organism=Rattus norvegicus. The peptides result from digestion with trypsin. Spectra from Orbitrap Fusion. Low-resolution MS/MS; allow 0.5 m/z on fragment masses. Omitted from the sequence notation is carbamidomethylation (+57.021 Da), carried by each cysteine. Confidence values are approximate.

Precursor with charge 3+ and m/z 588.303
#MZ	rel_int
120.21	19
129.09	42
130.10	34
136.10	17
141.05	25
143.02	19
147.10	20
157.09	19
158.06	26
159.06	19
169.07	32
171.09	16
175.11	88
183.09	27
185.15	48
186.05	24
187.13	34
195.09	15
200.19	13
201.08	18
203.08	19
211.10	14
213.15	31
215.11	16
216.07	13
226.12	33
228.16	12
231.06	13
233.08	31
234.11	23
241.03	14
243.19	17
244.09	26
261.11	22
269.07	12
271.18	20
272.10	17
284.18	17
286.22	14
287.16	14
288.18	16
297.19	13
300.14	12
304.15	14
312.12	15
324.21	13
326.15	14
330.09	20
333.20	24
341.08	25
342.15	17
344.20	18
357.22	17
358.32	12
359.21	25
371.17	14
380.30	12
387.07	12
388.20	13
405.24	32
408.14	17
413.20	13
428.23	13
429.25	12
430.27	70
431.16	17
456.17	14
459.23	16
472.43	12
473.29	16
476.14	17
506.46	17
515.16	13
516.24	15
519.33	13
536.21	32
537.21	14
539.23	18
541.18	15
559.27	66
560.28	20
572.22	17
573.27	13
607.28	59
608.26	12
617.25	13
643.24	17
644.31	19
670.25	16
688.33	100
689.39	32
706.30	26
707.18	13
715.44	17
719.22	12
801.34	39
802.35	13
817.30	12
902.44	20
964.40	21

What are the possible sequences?
QGKFEAAETLEEAALR 99%

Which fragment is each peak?
mz,ion
157.09,y1-18
169.07,b2-17
175.11,y1
231.06,b4^2
288.18,y2
359.21,y3
413.20,y4-17
430.27,y4
516.24,y9^2
559.27,y5
560.28,y5+i
572.22,b5-18
644.31,b6-17
688.33,y6
689.39,y6+i
801.34,y7
802.35,y7+i
902.44,y8